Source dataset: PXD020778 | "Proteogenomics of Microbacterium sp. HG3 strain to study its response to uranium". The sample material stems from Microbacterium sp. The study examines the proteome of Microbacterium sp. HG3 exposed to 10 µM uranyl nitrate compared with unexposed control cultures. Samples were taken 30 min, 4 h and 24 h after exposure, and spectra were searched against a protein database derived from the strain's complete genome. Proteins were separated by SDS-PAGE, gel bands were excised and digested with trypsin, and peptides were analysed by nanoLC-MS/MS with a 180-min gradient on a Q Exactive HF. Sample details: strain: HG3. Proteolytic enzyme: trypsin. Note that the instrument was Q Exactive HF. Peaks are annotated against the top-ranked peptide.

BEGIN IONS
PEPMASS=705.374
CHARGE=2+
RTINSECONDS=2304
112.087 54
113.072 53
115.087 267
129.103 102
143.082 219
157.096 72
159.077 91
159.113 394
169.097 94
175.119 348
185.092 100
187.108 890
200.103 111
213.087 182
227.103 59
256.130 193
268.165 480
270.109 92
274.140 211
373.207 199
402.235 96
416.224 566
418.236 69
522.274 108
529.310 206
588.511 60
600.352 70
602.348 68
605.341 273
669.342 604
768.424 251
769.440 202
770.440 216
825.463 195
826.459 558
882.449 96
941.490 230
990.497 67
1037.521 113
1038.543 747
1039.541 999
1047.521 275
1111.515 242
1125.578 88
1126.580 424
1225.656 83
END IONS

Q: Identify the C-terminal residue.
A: Arginine, written R.

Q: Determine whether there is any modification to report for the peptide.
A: No, there is none to report.

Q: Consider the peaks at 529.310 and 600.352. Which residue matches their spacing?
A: The spacing of 71.042 matches alanine (A), whose residue mass is 71.037.

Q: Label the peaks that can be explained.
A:
  175.119 y1
  416.224 y4
  529.310 y5
  600.352 y6
  768.424 y8
  825.463 y9
  1037.521 y11
  187.108 b2
  373.207 b4
  169.097 b2-H2O
  268.165 b3-H2O
  159.113 a2
  256.130 internal SVS-H2O
  270.109 internal PDG
  274.140 internal SVS
  112.087 immonium R-NH3

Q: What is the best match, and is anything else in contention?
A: VSVSPDGPAALPSGR
Conf.: 99%
Alternative assignments: none close

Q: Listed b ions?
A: b2 and b4.

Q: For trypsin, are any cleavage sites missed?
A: No missed sites.

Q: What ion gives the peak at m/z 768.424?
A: The signal at m/z 768.424 corresponds to y8, namely the last 8 residues (PAALPSGR), charge 1+.

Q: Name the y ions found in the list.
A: y1, y4, y5, y6, y8, y9 and y11.